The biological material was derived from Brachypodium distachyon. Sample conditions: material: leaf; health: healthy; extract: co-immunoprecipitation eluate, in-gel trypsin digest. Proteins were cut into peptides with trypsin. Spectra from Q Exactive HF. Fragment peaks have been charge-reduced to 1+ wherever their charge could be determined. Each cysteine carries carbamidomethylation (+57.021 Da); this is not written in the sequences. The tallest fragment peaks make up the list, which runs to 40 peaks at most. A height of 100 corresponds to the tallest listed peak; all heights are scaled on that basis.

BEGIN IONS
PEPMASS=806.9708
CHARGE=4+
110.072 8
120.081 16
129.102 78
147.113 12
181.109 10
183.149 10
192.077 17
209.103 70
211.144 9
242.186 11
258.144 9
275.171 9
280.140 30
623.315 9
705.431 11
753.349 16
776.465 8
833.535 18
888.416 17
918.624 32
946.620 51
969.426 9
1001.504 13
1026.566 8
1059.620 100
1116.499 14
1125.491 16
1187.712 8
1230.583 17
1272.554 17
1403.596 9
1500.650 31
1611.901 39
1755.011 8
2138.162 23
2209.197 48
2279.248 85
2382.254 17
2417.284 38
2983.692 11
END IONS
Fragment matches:
| m/z | ion |
|---|---|
| 147.113 | y1 +K |
| 1755.011 | y16 |
| 2279.248 | y22 |
| 2983.692 | y29 |
| 242.186 | b2 +LK |
| 833.535 | b8 |
| 946.620 | b9 +I |
| 129.102 | y1-H2O |
| 918.624 | a9 |
| 110.072 | Imm-H |
| 120.081 | Imm-F |
Putative peptide: LKAGRPIPIPGAGNQITQLGHVKDLATAFIK (confidence 60%); alternatively another sequence or form (confidence 40%)
Precursor neutral mass: 3223.854 Da